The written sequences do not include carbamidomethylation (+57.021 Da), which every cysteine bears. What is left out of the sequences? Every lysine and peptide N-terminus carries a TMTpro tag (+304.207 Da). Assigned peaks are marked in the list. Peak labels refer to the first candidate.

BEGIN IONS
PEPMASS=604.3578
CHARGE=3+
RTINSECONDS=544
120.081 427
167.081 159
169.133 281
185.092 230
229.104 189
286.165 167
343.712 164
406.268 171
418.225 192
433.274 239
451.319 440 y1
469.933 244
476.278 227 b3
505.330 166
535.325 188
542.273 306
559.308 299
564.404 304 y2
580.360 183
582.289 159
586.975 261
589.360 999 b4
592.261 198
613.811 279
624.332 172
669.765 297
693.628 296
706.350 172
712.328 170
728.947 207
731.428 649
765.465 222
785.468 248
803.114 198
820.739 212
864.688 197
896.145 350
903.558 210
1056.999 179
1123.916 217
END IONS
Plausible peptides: {"GGGLPMTTEVLK": 0.90}
Modified residues: only the fixed ones
Elemental formula: C68[13C]14H141N15[15N]4O23S
Theoretical neutral mass: 1810.0520 Da
Cleavages seen: 4 of 11
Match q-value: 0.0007
Protein's organism: Homo sapiens
Order not fixed by the main ion series: G1-G3, P5-V10

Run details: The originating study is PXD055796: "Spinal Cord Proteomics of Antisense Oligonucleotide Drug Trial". Source organism: Homo sapiens. Sample conditions: run type: fraction series; material: spinal cord tissue; extract: high-pH reversed-phase peptide fraction; fraction: 06. Digestion: trypsin. Instrument used: Orbitrap Astral. Fragmentation used: HCD.